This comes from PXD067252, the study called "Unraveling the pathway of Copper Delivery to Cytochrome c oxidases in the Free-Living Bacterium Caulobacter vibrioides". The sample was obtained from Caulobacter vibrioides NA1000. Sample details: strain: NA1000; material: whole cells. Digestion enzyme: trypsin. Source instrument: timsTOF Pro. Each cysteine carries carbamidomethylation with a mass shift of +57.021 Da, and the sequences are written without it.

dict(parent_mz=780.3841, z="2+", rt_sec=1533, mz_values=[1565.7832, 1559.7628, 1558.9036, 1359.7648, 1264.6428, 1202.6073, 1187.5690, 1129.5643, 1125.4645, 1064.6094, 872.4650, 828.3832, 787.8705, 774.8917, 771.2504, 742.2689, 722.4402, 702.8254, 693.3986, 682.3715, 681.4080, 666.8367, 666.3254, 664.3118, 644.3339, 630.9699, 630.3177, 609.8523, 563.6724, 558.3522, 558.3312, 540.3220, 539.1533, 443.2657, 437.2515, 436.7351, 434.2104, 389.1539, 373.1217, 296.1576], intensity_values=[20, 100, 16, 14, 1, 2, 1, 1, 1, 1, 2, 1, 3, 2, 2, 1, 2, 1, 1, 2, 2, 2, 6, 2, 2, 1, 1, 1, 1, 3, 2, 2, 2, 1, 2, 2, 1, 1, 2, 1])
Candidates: {"LDAMQEAQDQVRR": 0.90}
Elemental formula: C62H106N22O23S
Intensity explained: 6%
From protein: Intermediate filament-like cell shape determinant creS (creS, A0A0H3CD98)
Protein positions: 392-404
Precursor neutral mass: 1558.754 Da
Order taken from the database: L1-D2, A3-M4, Q5-E6, A7-R13
Fragment matches:
- 436.7351: y7²⁺
- 666.3254: y11²⁺
- 872.4650: y7
- 1129.5643: y9